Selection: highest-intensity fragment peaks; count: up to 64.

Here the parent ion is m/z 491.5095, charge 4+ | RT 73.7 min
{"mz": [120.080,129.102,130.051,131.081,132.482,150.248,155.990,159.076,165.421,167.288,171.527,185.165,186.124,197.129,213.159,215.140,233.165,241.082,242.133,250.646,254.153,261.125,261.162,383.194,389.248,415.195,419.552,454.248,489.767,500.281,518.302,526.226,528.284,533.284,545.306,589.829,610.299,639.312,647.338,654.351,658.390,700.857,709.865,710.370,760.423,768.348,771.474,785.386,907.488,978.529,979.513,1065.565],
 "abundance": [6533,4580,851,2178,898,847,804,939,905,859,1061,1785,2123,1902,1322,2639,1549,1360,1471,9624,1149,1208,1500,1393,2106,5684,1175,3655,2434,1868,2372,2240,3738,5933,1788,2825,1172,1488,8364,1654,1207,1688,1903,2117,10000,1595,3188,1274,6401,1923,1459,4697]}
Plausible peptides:
* GKNDLQELSAFLEENKK, 99%
Modified residues: none
Precursor error: +1.6 ppm
Intensity explained: 75%
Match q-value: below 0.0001
Protein match: Pyridine nucleotide-disulfide oxidoreductase domain-containing protein (TGME49_207620, A0A125YZL8)
Position in protein: 361-377
Organism: Toxoplasma gondii
Precursor neutral mass: 1962.009 Da
Peak labels: 389.248: y(3); 518.302: y(4); 647.338: y(5); 760.423: y(6); 907.488: y(7); 454.248: y(7) 2+; 978.529: y(8); 489.767: y(8) 2+; 1065.565: y(9); 533.284: y(9) 2+; 589.829: y(10) 2+; 654.351: y(11) 2+; 186.124: b(2); 415.195: b(4); 528.284: b(5); 785.386: b(7); 129.102: y(1)-H2O; 500.281: y(4)-H2O; 250.646: y(4)-H2O 2+; 709.865: y(12)-NH3 2+; 639.312: b(6)-NH3; 768.348: b(7)-NH3; 131.081: SA-CO internal; 159.076: SA internal; 233.165: FL-CO internal; 261.162: FL internal; 120.080: F immonium; 710.370: y(12)-NH3 2+ isotope

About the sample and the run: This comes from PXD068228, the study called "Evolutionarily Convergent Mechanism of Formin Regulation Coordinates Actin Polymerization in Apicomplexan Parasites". In terms of species, the sample is from Toxoplasma gondii ME49. The study asks how formin 1 (FRM1) in Toxoplasma gondii is positioned at the parasite apex and regulated during the switch from intracellular replication to motility. Proteins bound to beads, likely co-purifying with FRM1, were identified by mass spectrometry; this revealed a complex with a protein methyltransferase. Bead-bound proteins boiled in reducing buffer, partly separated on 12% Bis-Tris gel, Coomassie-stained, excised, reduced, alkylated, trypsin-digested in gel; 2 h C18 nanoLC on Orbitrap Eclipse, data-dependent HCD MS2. Conditions of this sample: strain: ME49; extract: in-gel tryptic digest. The digestion used trypsin. Instrument used: Orbitrap Eclipse.